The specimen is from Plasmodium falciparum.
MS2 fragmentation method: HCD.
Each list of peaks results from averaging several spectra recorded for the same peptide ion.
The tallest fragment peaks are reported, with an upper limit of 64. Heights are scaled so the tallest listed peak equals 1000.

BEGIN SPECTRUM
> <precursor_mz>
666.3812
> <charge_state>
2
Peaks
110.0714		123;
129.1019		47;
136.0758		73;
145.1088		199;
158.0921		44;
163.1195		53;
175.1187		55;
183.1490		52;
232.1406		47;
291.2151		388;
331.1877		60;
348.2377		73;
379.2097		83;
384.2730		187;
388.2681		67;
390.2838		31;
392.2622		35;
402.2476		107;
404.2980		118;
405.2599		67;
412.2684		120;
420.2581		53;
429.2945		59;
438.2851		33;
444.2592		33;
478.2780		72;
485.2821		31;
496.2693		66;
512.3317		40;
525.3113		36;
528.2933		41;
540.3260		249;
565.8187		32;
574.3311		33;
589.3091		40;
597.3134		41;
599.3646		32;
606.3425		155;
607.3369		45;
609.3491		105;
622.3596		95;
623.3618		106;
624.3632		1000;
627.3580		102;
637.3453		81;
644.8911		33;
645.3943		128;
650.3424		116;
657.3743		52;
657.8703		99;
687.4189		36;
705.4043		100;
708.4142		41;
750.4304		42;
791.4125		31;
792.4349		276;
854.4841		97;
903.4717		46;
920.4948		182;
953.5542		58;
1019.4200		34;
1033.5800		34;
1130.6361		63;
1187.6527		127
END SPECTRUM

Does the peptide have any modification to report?
The answer is yes: an iTRAQ 4-plex tag on the N-terminus.

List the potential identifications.
(+144.10)-GPLQSVQVFGR 99%

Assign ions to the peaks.
175.1187 is y1 | 232.1406 is y2 | 379.2097 is y3 | 478.2780 is y4 | 606.3425 is y5 | 705.4043 is y6 | 792.4349 is y7 | 920.4948 is y8 | 1033.5800 is y9 | 1130.6361 is y10 | 565.8187 is y10 2+ | 412.2684 is b3 | 540.3260 is b4 | 627.3580 is b5 | 854.4841 is b7 | 953.5542 is b8 | 158.0921 is y1-NH3 | 589.3091 is y5-NH3 | 903.4717 is y8-NH3 | 609.3491 is b5-H2O | 708.4142 is b6-H2O | 384.2730 is a3 | 512.3317 is a4 | 599.3646 is a5 | 657.3743 is p-H2O 2+ | 657.8703 is p-NH3 2+ | 525.3113 is internal PLQSV | 145.1088 is intact tag | 607.3369 is y5 iso1

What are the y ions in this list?
y1, y2, y3, y4, y5, y6, y7, y8, y9 and y10.